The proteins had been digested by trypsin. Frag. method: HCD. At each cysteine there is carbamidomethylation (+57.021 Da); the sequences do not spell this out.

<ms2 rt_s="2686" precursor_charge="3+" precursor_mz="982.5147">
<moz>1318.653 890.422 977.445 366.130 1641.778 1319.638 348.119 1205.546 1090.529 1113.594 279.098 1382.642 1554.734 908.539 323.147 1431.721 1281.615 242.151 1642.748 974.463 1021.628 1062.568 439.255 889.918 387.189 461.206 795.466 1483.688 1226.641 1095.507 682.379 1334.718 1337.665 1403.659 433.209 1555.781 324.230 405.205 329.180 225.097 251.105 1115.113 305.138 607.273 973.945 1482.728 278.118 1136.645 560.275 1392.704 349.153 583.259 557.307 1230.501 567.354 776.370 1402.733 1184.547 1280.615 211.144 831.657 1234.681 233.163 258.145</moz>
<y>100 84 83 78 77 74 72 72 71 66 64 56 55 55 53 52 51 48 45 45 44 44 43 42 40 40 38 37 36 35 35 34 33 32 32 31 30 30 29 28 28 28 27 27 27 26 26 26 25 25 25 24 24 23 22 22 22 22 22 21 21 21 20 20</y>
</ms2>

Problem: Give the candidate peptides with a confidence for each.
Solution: YDSIQLPIIDKDIIIDLSNEELEEK
Confidence: very high, 99%

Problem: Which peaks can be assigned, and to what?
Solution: y11 = 1318.65 | y7 = 890.42 | y8 = 977.45 | b3 = 366.13 | b3-H2O = 348.12 | y10 = 1205.55 | y9 = 1090.53 | y19++ = 1113.59 | b2 = 279.10 | y12 = 1431.72 | int PIID = 439.26 | y3-H2O = 387.19 | b4-H2O = 461.21 | int PIIDKD = 682.38 | int LPI = 324.23 | int SIQ = 329.18 | a2 = 251.11 | b5 = 607.27 | int PIIDK = 567.35 | y6 = 776.37 | y2-H2O = 258.15

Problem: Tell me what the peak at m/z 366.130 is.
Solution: Assignment for m/z 366.130: b3, i.e. the first 3 residues (YDS), charge 1+.

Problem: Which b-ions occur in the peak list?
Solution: b2, b3 and b5.

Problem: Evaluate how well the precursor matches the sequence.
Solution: Compared with the calculated m/z (982.5129), the error amounts to +1.8 ppm.